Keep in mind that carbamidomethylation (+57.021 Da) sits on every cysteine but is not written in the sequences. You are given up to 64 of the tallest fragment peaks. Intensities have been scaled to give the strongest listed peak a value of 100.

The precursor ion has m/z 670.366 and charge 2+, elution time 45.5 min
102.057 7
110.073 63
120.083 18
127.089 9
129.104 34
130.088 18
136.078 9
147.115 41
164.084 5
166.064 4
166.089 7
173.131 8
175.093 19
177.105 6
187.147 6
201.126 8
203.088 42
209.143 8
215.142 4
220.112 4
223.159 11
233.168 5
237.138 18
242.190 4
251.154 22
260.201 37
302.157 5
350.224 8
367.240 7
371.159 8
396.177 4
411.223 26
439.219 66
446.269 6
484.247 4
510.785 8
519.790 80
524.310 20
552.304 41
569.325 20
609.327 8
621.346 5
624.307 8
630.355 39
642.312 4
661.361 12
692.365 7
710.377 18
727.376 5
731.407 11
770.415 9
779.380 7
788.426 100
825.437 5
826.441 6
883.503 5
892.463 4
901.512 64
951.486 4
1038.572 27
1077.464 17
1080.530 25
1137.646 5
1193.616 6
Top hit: AMVHLGTPSGEIK (99%)
Modifications: none
Molecular formula: C58H98N16O18S
Calculated monoisotopic mass: 1338.6966 Da
Share of listed intensity explained: 85%
Bond coverage: 10 of 12
Precursor neutral mass: 1338.717 Da
Cleavage: one end was not made by the enzyme
Fragment matches:
788.43	y8
519.79	y10 2+
439.22	b4
901.51	y9
110.07	Imm-H
203.09	b2
552.30	b5
147.12	y1
630.36	y6
260.20	y2
129.10	y1-H2O
1038.57	y10
411.22	a4
1080.53	b11
251.15	internal HL
524.31	a5
569.33	y11 2+
175.09	a2
710.38	b7
237.14	internal VH
130.09	y1-NH3
661.36	parent-H2O 2+
731.41	y7
223.16	internal HL-CO
770.42	y8-H2O
371.16	internal PSGE
510.79	y10-H2O 2+
350.22	internal VHL
209.14	internal VH-CO
609.33	b6
102.06	Imm-E
692.37	b7-H2O
1193.62	b12
446.27	y4
1137.65	y11
302.16	b3
883.50	y9-H2O
242.19	y2-H2O
484.25	internal PSGEI
951.49	b10

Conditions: Sample details: material: bacterial cells; medium: meat simulation medium; time: exponential growth phase. Enzyme used for proteolysis: trypsin. The measurements used Q Exactive HF-X as the mass spectrometer and HCD for fragmentation.